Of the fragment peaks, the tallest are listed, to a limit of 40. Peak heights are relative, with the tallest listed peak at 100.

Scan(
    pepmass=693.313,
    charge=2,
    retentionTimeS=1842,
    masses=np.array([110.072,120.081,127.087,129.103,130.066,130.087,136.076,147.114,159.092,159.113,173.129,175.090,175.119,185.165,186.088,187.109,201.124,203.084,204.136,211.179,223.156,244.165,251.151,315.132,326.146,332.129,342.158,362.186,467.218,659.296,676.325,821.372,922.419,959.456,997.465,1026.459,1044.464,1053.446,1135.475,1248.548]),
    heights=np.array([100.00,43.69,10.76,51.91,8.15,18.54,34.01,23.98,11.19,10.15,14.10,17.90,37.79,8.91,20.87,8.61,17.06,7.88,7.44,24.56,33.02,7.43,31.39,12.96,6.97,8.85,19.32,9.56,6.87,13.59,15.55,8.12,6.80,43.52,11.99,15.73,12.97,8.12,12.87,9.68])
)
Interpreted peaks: 110.072 -> immonium H | 120.081 -> immonium F | 223.156 -> a(2) | 251.151 -> b(2) | 342.158 -> y(2) | 1026.459 -> b(9)-H2O | 1044.464 -> b(9) | 1135.475 -> y(9) | 159.092 -> immonium W | 1248.548 -> y(10) | 362.186 -> b(3)-H2O
Leading candidate: HLEEAFTSEHW
Assignment confidence: 0.60
Precursor neutral mass: 1384.611 Da

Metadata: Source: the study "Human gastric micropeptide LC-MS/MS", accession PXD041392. The sample is from Homo sapiens. Cleaved with trypsin. Mass spectrometer: Orbitrap Fusion Lumos.